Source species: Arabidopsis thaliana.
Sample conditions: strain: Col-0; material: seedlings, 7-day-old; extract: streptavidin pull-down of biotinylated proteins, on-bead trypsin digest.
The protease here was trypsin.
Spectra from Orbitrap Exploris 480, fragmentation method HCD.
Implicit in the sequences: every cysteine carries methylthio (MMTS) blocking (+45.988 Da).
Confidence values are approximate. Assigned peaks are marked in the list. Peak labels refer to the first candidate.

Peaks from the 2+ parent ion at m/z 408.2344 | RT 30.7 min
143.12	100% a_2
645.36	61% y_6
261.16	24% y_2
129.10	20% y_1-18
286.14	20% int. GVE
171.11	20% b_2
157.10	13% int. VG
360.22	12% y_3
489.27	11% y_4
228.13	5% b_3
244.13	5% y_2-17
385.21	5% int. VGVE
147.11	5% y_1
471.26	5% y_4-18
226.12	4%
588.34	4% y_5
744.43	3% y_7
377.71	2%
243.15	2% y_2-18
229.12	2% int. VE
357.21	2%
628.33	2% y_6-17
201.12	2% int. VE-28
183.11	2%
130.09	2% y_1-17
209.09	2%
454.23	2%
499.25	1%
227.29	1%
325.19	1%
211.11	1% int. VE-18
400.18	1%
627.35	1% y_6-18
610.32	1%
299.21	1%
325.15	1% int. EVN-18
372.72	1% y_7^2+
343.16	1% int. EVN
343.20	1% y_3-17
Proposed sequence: AVGVEVNK
Est. probability: 99%
Mods: none; Molecular formula: C35H62N10O12; Theoretical neutral mass: 814.4549 Da; Mass error: -0.8 ppm; Bonds covered: 7 of 7; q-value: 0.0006; Neutral mass: 814.454 Da